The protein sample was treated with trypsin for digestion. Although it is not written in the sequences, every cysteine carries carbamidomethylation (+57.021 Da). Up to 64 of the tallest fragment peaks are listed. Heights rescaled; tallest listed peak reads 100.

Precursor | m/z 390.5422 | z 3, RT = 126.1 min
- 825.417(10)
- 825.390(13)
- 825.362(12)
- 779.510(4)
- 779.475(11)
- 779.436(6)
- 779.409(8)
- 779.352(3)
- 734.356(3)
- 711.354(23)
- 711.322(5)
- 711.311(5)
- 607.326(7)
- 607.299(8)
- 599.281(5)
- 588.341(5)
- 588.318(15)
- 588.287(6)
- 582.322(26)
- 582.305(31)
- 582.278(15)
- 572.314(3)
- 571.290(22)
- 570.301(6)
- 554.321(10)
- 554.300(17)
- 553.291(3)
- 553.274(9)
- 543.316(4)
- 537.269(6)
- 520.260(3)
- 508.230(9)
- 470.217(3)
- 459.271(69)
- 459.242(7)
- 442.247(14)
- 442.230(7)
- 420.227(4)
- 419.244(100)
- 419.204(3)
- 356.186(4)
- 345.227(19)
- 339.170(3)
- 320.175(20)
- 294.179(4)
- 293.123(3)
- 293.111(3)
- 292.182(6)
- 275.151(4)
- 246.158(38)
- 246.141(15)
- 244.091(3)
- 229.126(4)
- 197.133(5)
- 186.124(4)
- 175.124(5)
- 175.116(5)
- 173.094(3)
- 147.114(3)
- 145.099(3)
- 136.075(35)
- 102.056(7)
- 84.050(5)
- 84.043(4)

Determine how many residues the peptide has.
9 residues.

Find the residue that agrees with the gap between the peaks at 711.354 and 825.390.
The spacing of 114.036 matches asparagine (N), whose residue mass is 114.043.

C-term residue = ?
R (arginine).

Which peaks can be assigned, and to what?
[(84.04, "Imm-E-H2O"), (102.06, "Imm-E"), (136.08, "Imm-Y"), (175.12, "y1"), (244.09, "internal EN"), (246.16, "y2"), (292.18, "a2"), (293.11, "internal YE"), (320.18, "b2"), (345.23, "y3"), (419.24, "b3"), (442.25, "y4-NH3"), (459.27, "y4"), (554.32, "a4"), (570.30, "y5-H2O"), (571.29, "y5-NH3"), (582.31, "b4"), (588.32, "y5"), (711.35, "b5"), (734.36, "y6-NH3"), (825.39, "b6")]

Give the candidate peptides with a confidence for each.
* RYVYENVAR (0.99)

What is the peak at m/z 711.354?
m/z 711.354 = b5; the first 5 residues (RYVYE), charge 1+.

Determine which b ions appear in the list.
b2, b3, b4, b5 and b6.

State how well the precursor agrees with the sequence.
Calculated m/z 390.5402 implies an error of +5.0 ppm.

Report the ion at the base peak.
m/z 419.244 corresponds to b3, i.e. the first 3 residues (RYV), charge 1+.